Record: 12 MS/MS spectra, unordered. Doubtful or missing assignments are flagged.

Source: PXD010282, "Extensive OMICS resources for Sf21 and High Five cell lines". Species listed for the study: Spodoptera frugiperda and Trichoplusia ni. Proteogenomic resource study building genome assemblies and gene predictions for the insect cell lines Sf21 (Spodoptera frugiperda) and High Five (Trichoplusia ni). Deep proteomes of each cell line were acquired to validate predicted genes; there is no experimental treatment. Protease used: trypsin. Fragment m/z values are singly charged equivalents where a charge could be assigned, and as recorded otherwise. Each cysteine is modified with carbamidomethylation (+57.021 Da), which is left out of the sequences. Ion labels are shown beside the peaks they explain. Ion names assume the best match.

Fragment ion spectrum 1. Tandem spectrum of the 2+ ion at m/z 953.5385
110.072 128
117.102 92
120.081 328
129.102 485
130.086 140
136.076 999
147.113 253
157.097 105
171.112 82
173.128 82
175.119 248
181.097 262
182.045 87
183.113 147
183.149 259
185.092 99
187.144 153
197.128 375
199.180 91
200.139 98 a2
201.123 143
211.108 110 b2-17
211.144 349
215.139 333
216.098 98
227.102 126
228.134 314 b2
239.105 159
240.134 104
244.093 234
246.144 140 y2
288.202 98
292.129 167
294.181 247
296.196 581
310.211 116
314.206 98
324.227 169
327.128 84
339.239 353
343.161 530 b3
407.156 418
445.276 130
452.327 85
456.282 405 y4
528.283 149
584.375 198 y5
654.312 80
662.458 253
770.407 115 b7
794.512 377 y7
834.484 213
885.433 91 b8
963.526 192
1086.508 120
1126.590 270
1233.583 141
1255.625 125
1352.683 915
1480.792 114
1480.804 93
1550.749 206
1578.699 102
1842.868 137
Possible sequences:
* VQDVTNLDNIPIKPLLN [very strong]
Monoisotopic mass: 1905.0571 Da
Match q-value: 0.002
Measured neutral mass: 1905.062 Da
Residues whose order the peaks leave open: V1-Q2, V4-L7, N9-I10, P11-I12, P14-L15, L16-N17

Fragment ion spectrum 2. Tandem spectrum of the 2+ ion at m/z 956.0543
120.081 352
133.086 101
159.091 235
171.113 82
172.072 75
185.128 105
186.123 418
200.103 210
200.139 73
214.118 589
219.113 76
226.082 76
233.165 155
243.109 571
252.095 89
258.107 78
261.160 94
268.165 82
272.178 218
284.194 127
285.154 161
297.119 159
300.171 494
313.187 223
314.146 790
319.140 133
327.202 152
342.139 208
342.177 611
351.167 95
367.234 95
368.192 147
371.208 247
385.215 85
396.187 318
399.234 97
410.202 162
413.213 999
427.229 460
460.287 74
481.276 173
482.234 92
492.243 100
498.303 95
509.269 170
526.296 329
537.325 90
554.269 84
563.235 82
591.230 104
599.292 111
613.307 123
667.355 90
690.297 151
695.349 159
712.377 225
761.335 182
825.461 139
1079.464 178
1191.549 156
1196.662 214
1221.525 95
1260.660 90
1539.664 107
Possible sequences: not identified
Measured neutral mass: 1910.094 Da

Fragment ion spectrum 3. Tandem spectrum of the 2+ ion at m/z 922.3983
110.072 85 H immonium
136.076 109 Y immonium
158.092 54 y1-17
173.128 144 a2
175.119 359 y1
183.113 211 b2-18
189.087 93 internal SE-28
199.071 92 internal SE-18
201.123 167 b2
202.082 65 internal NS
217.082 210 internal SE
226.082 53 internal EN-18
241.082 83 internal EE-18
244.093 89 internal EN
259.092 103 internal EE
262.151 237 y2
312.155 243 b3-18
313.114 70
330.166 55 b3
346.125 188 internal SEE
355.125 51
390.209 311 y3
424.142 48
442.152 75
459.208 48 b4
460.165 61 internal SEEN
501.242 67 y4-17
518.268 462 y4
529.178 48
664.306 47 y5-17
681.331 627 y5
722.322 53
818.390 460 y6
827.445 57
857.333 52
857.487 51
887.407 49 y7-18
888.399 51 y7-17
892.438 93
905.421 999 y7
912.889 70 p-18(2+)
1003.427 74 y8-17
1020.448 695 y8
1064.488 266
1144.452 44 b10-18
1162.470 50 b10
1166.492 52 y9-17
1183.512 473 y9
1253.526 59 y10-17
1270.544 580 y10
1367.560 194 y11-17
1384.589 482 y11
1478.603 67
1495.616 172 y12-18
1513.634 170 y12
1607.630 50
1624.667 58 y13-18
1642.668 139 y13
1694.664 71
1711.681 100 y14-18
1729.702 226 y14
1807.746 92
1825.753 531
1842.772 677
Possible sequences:
* ISEENSYDSHYQQSR selected as M+1 [very strong]
Monoisotopic mass: 1841.7816 Da
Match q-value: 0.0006
Measured neutral mass: 1842.782 Da (M+1 peak)
Residues whose order the peaks leave open: none

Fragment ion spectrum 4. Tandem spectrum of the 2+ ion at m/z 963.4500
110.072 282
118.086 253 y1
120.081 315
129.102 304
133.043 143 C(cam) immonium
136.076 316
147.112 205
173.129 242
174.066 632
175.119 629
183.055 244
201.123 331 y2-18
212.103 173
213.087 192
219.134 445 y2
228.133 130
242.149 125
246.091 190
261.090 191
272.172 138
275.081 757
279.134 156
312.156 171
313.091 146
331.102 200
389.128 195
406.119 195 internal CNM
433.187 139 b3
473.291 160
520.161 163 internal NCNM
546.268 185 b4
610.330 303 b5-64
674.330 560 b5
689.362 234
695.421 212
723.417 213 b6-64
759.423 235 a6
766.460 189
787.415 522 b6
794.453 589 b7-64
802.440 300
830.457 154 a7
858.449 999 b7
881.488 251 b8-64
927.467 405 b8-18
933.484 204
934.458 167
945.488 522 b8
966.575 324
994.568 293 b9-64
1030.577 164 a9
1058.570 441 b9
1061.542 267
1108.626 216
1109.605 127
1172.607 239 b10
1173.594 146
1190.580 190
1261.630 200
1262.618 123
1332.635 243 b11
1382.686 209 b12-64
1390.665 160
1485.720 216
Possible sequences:
* RM(+15.99)ELQLASLNCNMETV selected as M+1 [very strong]
Monoisotopic mass: 1923.8853 Da
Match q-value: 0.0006
Measured neutral mass: 1924.885 Da (M+1 peak)
Residues whose order the peaks leave open: R1-E3, N12-E14

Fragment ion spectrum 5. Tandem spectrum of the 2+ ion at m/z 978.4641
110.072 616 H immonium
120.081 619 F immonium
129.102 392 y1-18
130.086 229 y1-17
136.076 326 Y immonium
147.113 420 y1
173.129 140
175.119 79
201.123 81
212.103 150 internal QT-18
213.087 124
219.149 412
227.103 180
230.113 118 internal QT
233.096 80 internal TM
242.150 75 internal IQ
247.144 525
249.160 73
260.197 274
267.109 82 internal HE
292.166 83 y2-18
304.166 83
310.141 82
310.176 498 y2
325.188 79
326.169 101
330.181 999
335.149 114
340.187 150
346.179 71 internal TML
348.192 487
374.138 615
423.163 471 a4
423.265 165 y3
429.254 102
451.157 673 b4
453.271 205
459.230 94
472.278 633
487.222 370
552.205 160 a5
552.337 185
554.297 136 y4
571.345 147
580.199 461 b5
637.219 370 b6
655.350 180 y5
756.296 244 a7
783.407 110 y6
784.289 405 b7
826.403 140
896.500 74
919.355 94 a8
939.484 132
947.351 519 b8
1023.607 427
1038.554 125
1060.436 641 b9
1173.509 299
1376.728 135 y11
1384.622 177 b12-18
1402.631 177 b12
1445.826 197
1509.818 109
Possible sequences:
* TN(-17.03)DHEGFYLIQTMLYK [moderate]
Measured neutral mass: 1954.914 Da

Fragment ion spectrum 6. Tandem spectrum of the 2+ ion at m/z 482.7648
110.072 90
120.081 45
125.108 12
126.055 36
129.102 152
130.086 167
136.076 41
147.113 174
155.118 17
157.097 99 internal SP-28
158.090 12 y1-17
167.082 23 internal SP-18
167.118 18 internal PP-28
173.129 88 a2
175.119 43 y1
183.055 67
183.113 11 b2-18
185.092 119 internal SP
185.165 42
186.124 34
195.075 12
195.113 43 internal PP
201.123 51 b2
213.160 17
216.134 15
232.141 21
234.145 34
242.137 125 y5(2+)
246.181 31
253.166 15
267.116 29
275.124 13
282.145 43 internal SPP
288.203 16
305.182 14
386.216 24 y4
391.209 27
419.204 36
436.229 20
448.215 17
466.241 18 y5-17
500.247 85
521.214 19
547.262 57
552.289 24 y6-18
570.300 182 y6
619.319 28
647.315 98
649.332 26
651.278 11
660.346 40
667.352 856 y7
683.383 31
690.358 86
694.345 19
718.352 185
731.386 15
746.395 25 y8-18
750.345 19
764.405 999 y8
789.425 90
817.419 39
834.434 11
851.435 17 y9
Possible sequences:
* LSPPSPGGPR [strong]
Monoisotopic mass: 963.5138 Da
Measured neutral mass: 963.515 Da
Residues whose order the peaks leave open: G7-P9

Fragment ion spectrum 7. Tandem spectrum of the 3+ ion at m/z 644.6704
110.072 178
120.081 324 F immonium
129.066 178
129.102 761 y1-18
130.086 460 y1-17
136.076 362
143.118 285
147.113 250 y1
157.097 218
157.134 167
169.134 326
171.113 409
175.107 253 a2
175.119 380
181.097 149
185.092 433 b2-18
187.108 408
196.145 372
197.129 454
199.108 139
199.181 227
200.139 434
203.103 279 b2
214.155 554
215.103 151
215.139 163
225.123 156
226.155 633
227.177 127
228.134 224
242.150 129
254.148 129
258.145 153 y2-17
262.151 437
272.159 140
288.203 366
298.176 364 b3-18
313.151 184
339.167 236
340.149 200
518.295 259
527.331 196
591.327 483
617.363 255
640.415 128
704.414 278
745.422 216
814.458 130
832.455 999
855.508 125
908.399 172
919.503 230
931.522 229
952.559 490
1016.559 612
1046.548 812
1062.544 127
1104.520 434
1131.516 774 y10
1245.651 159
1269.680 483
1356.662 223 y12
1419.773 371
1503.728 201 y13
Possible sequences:
* TTLIFPKPEN(+0.98)ADTDLQK [moderate]
* TTLIFPKPENADTDLQ(+0.98)K [very weak]
Same sequence; the site is what is uncertain.
Measured neutral mass: 1930.989 Da

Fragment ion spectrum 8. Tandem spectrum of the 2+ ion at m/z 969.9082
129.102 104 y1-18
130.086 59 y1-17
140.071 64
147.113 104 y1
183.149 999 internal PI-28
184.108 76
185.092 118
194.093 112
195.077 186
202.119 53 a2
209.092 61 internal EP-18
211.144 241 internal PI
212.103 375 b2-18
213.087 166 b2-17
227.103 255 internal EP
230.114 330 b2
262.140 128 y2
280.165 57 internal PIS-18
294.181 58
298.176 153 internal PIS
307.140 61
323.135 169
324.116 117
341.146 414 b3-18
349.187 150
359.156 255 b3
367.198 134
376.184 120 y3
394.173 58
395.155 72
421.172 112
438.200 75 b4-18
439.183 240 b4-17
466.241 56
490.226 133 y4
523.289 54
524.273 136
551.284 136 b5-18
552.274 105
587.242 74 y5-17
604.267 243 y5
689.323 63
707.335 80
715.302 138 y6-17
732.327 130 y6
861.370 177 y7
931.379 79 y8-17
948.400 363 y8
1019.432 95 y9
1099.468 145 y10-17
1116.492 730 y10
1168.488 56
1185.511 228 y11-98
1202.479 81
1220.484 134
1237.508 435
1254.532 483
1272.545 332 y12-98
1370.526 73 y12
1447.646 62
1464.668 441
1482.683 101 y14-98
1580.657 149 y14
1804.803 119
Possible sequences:
* QTEPISS(+79.97)PASEQNNNDK [strong]
* QTEPIS(+79.97)SPASEQNNNDK [very weak]
Same sequence; the site is what is uncertain.
Monoisotopic mass: 1937.8004 Da
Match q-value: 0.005
Measured neutral mass: 1937.802 Da
Residues whose order the peaks leave open: Q1-T2, P4-I5, S6-S7

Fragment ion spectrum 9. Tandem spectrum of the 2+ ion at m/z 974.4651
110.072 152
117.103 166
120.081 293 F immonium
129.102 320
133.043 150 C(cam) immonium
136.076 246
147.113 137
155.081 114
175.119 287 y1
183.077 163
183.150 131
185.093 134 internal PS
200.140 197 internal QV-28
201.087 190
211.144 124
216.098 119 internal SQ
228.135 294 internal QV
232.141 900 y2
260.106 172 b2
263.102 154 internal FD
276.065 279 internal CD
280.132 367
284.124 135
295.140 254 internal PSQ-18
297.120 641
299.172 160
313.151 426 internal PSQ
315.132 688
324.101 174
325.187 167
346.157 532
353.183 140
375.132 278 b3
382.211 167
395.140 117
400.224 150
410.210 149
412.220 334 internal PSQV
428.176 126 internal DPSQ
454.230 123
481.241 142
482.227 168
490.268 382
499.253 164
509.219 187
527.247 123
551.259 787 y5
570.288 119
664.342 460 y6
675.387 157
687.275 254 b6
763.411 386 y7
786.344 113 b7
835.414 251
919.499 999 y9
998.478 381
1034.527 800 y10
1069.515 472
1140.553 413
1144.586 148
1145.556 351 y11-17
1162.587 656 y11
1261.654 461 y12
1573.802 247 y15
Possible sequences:
* VCDPSQVQN(+0.98)GVVIGFDGR [very strong]
Monoisotopic mass: 1946.9156 Da
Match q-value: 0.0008
Measured neutral mass: 1946.916 Da
Residues whose order the peaks leave open: V1-C2, P4-Q6, G10-V11, G14-D16

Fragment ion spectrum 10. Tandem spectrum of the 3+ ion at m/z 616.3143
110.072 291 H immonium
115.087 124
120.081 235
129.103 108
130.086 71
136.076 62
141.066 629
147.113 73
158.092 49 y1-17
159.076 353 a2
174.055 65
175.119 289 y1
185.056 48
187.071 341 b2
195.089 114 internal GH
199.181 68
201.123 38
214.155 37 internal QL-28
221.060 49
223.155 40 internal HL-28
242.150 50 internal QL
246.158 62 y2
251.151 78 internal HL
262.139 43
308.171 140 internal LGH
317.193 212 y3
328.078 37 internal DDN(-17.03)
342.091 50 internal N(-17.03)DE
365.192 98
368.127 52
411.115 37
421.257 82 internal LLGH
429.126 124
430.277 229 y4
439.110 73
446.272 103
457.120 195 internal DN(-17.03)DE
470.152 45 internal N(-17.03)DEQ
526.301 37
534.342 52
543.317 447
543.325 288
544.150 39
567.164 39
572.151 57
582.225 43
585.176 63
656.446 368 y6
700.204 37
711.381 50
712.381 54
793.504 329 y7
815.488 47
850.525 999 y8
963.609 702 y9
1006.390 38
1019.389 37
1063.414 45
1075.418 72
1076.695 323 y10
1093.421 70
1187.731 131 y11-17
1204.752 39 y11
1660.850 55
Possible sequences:
* ADDN(-17.03)DEQLLGHLLIAAR [moderate]
* ADDNDEQ(-17.03)LLGHLLIAAR [very weak]
Same sequence; the site is what is uncertain.
Measured neutral mass: 1845.921 Da

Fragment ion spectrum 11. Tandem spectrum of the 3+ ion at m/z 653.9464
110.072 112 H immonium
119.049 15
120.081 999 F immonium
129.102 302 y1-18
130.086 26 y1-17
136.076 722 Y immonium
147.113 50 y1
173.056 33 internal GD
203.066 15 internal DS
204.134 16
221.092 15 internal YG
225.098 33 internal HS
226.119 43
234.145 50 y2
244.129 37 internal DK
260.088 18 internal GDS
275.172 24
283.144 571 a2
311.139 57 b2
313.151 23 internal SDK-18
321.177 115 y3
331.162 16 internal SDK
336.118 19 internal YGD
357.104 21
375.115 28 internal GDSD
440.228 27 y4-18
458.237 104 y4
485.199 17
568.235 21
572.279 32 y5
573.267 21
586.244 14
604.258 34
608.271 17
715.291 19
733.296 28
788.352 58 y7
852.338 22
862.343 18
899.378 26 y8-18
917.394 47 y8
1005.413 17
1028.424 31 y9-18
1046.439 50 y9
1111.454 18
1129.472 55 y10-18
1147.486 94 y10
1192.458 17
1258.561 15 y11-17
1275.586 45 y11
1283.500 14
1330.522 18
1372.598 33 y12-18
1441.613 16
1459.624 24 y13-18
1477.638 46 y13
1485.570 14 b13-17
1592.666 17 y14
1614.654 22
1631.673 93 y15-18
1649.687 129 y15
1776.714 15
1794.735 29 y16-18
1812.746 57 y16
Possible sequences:
* FYGDSDKTEETN(+0.98)NHSSK [weak]
* FYGDSDKTEETNN(+0.98)HSSK [weak]
Same sequence; the site is what is uncertain.
Measured neutral mass: 1958.817 Da

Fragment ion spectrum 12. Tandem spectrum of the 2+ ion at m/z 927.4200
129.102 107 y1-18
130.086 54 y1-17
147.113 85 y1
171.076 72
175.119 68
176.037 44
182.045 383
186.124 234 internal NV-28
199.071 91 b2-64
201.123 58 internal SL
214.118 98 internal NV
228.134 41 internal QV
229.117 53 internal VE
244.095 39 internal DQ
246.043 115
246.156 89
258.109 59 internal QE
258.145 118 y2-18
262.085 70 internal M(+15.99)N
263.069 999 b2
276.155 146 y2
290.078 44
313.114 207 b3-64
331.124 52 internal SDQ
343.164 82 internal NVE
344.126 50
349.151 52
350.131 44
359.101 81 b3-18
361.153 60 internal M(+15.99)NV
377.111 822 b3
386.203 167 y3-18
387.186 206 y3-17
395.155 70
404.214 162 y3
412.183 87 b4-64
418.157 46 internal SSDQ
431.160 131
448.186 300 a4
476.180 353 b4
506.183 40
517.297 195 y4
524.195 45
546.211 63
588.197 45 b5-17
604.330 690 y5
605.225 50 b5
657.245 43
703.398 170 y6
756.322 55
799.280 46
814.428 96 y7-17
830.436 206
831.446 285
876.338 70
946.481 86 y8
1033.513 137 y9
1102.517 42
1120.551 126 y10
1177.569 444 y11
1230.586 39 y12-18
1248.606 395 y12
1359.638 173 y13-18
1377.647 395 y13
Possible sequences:
* DM(+15.99)NVEAGSSDQVSLQEK selected as M+1 [very strong]
Monoisotopic mass: 1851.8156 Da
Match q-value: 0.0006
Measured neutral mass: 1852.825 Da (M+1 peak)
Residues whose order the peaks leave open: D1-M2, D10-Q11